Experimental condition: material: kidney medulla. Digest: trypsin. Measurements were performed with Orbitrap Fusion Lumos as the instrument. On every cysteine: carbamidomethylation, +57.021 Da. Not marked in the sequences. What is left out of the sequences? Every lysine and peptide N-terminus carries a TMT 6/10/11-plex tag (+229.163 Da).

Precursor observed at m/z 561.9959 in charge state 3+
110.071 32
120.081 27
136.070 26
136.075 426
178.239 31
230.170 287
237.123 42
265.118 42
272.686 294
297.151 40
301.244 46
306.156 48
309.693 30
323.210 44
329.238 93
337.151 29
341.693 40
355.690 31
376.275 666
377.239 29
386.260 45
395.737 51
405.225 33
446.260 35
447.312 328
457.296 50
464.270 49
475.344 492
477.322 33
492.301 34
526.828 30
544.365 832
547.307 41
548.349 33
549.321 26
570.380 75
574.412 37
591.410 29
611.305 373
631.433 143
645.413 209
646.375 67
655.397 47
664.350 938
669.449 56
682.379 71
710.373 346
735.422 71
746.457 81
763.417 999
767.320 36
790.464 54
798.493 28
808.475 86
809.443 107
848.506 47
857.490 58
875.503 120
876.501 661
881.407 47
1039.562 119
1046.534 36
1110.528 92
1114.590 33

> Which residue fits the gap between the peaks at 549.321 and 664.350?
The separation is 115.029, consistent with aspartate (D) at residue mass 115.027.

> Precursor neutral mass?
Result 1682.966 Da; calc: (m/z − 1.00728) × 3.

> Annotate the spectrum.
- y1, 376.275
- y2, 447.312
- y3, 544.365
- y3++, 272.686
- y4, 645.413
- y4++, 323.210
- y5, 808.475
- b1, 329.238
- b2, 492.301
- b3, 549.321
- b4, 664.350
- b5, 763.417
- b6, 876.501
- b7, 1039.562
- y5-H2O, 790.464
- y5-H2O++, 395.737
- a1, 301.244
- a5, 735.422
- a6, 848.506
- internal YT-CO, 237.123
- internal YT, 265.118
- imm. Y, 136.075
- whole tag, 230.170

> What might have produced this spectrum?
1. VYGDVIYTPAK, 0.99

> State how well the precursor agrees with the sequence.
Expected m/z 561.9956; deviation +0.6 ppm.

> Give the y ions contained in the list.
y1, y2, y3, y4 and y5.